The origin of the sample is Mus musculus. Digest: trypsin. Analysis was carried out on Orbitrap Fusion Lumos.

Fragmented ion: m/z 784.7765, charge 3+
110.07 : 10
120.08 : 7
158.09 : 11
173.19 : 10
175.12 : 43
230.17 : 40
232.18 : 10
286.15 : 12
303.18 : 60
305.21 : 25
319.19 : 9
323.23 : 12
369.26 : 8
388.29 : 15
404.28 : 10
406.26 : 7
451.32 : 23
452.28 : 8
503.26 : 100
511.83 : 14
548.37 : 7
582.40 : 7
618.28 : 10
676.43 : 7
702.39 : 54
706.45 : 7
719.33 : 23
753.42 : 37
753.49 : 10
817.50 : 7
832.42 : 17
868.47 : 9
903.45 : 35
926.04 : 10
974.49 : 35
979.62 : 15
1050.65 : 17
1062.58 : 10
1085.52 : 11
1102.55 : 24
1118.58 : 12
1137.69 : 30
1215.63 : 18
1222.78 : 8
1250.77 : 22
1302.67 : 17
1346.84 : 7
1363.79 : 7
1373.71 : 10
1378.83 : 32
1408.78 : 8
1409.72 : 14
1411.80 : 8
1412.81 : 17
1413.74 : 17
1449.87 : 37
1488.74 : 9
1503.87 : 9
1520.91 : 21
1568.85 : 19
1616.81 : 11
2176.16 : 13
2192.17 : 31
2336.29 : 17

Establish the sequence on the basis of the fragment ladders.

The precursor at m/z 784.7765 with charge 3+ has a neutral mass of 2351.308 Da.

y ions, from the C-terminus, starting at water plus a proton (19.018):
y1 175.12: +156.10 = R
y2 303.18: +128.06 = Q
y4 503.26: +200.08 = a gap (could be A + E, or C + P, in either order)
y5 618.28: +115.02 = D
y6 719.33: +101.05 = T
y7 832.42: +113.09 = L/I
y8 903.45: +71.03 = A
y9 974.49: +71.04 = A
y10 1102.55: +128.06 = Q
y11 1215.63: +113.08 = L/I
y12 1302.67: +87.04 = S
y13 1373.71: +71.04 = A
Between the last y ion and the whole peptide (MH+): 978.60 = a gap (residues unknown)

b ions: N-terminus first, starting mass one proton (1.007):
b? 979.62: +978.61 = a gap (residues unknown)
b? 1050.65: +71.03 = A
b? 1137.69: +87.04 = S
b? 1250.77: +113.08 = L/I
b? 1378.83: +128.06 = Q
b? 1449.87: +71.04 = A
b? 1520.91: +71.04 = A

Putting the steps together: (978.61 Da)ASLQAALTD(200.08 Da)QR. This is not a full sequence. Any L could be I.

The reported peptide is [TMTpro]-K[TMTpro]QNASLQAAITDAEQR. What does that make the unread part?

978.61 = [TMTpro]-K[TMTpro]QN (calculated 978.611)
200.08 = AE (calculated 200.080)
Its calculated mass is 2351.305 Da, and the precursor gives 2351.308.

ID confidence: very strong
Interpreted peaks:
175.12  y1 +R
303.18  y2 +Q
503.26  y4 +AE
618.28  y5 +D
719.33  y6 +T
832.42  y7 +I
903.45  y8 +A
974.49  y9 +A
1102.55  y10 +Q
1215.63  y11 +L
1302.67  y12 +S
1373.71  y13 +A
369.26  b1(2+) +[TMTpro]-K[TMTpro]
979.62  b3 +QN
1050.65  b4 +A
1137.69  b5 +S
1250.77  b6 +L
1378.83  b7 +Q
1449.87  b8 +A
1520.91  b9 +A
817.50  b10(2+) +I
158.09  y1-NH3
286.15  y2-NH3
1085.52  y10-NH3
1503.87  b9-NH3
1222.78  a6
305.21  tag ion